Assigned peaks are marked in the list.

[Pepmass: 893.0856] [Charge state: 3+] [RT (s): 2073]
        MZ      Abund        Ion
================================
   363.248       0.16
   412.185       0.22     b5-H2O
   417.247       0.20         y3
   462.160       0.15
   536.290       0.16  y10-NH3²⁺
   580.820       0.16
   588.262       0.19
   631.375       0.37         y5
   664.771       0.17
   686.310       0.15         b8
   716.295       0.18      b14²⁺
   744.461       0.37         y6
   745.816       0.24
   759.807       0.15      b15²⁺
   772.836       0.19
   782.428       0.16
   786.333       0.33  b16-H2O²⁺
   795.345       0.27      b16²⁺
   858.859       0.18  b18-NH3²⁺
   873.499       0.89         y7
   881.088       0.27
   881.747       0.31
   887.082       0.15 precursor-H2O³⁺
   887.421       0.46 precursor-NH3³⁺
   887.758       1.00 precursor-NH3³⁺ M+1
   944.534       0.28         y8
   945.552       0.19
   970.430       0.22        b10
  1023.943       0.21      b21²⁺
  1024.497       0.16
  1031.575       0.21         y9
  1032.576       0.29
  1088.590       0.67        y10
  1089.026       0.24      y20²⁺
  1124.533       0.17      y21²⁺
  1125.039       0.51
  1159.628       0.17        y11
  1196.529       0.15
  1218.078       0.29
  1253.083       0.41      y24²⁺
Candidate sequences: {"ATAGEAGQFHVDC[+57.0215]SSAGSAELTIEIR": "almost certain"}
Modified residues: carbamidomethylation on C13; Matched intensity: 68%; Backbone bonds with an ion: 14 of 25; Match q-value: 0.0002

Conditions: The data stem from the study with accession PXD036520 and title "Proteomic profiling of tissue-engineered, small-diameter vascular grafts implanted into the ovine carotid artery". The material is from Ovis aries. Peptides were generated by digestion with trypsin. MS/MS acquired on timsTOF Pro.